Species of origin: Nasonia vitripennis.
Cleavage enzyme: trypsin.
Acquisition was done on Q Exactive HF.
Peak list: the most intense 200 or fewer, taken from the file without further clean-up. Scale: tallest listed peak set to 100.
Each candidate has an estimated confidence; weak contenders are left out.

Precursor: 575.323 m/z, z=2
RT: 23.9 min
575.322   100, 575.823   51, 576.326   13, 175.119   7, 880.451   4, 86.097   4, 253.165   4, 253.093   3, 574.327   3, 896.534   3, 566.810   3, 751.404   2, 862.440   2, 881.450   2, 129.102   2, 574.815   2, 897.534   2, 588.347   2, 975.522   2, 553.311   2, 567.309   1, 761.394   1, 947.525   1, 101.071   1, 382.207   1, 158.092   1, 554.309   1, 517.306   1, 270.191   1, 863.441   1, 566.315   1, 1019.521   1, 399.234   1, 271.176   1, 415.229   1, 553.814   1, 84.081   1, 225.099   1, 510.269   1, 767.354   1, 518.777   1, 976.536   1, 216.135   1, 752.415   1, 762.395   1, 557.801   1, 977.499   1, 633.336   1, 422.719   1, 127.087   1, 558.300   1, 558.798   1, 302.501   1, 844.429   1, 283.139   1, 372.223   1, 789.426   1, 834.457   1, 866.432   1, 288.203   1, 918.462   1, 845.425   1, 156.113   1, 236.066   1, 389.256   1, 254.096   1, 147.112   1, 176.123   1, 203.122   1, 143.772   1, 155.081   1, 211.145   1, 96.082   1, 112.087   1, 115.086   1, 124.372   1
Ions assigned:
- y1, 175.119
- y2, 288.203
- y3, 389.256
- y4, 517.306
- y5, 588.347
- y6, 751.404
- y7, 880.451
- y8++, 518.777
- b2, 270.191
- b3, 399.234
- b5, 633.336
- b6, 761.394
- b7, 862.440
- b8, 975.522
- y1-NH3, 158.092
- y2-NH3, 271.176
- y3-NH3, 372.223
- y8-NH3, 1019.521
- y8-NH3++, 510.269
- b2-NH3, 253.165
- b3-NH3, 382.207
- b7-H2O, 844.429
- b7-H2O++, 422.719
- a8, 947.525
- parent-H2O++, 566.315
- parent-NH3++, 566.810
- parent++, 575.322
- imm. L/I, 86.097
- imm. Q, 101.071
- imm. R-NH3, 112.087
- y1 13C, 176.123
- parent-NH3++ 13C, 567.309
- parent++ 13C, 575.823
- parent++ 13C2, 576.326
- b6 13C, 762.395
- b7-H2O 13C, 845.425
- b7 13C, 863.441
- y7 13C, 881.450
Proposed peptides:
- LREYAQTLR 99%
Modifications: none | Explained intensity: 88% | Bond coverage: 8 of 8 | Protein's organism: Nasonia vitripennis | Neutral mass: 1148.631 Da